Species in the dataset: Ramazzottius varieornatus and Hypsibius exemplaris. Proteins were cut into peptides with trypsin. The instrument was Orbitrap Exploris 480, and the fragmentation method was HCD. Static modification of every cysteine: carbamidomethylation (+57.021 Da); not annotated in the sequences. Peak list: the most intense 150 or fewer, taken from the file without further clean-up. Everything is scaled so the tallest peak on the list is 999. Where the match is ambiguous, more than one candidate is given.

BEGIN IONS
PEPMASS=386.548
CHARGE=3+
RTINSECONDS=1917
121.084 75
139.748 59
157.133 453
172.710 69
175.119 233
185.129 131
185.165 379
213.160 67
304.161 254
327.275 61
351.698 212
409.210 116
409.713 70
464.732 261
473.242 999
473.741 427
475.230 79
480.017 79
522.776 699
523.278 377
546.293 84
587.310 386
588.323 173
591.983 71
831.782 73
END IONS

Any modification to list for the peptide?
Modifications to report: none.

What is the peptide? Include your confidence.
LVQDRLEER, secure

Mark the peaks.
  175.119 y_1
  185.165 a_2
  213.160 b_2
  304.161 y_2
  351.698 y_5 2+
  409.210 y_6 2+
  409.713 y_6 2+ M+1
  464.732 y_7-NH3 2+
  473.242 y_7 2+
  473.741 y_7 2+ M+1
  522.776 y_8 2+
  523.278 y_8 2+ M+1
  546.293 y_4

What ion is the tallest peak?
m/z 473.242 is assigned as y_7 2+, that is, the last 7 residues (QDRLEER), charge 2+.

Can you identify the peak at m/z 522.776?
Peak at m/z 522.776, assigned y_8 2+: the last 8 residues (VQDRLEER), charge 2+.

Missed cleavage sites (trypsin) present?
1 found, after R5.

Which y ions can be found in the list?
y1, y2, y4, y5, y6, y7 and y8.